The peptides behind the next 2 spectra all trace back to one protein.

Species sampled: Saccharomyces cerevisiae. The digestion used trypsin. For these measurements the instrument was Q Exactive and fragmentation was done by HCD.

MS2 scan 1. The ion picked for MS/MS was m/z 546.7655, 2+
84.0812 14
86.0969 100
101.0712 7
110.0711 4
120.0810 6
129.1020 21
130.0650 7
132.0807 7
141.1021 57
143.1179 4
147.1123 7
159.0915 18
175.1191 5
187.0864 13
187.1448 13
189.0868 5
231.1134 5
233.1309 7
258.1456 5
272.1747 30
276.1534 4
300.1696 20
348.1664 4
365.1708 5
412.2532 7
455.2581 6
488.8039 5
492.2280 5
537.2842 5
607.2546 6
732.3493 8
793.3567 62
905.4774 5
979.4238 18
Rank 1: IWSVDSEEK
Probability: 99%
Explained peaks: {"86.0969": "immonium L/I", "793.3567": "y7", "272.1747": "a2", "129.1020": "y1-H2O", "300.1696": "b2", "979.4238": "y8", "159.0915": "immonium W", "84.0812": "immonium K-NH3", "147.1123": "y1", "607.2546": "y5", "492.2280": "y4", "258.1456": "y2-H2O", "276.1534": "y2"}

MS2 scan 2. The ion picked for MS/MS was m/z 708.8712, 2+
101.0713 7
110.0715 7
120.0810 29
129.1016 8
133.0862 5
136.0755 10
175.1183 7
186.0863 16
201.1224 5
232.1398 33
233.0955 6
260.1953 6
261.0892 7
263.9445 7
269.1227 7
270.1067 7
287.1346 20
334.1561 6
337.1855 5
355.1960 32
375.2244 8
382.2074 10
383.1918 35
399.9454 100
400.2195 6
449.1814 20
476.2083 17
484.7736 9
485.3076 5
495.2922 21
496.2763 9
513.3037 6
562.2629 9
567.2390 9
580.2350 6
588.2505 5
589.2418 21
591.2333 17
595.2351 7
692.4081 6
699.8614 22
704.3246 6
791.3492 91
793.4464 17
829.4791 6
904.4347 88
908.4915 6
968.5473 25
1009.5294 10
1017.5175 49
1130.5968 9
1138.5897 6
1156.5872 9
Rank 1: QGTLLISIDEDGR
Probability: 99%
Explained peaks: {"791.3492": "y7", "904.4347": "y8", "1017.5175": "y9", "383.1918": "b4-NH3", "232.1398": "y2", "699.8614": "prec-H2O++", "495.2922": "b5-H2O", "287.1346": "b3", "591.2333": "y5", "476.2083": "y4", "186.0863": "b2", "382.2074": "b4-H2O", "496.2763": "b5-NH3", "1130.5968": "y10", "175.1183": "y1", "269.1227": "b3-H2O", "270.1067": "b3-NH3", "101.0713": "a1", "704.3246": "y6", "400.2195": "b4", "513.3037": "b5", "485.3076": "a5", "201.1224": "internal-IS"}

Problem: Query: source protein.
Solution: Periodic tryptophan protein 2 (PWP2, P25635).

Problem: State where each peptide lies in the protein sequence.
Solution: QGTLLISIDEDGR (66-78), IWSVDSEEK (172-180).

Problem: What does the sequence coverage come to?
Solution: Together they cover 22 out of 923 residues (2%).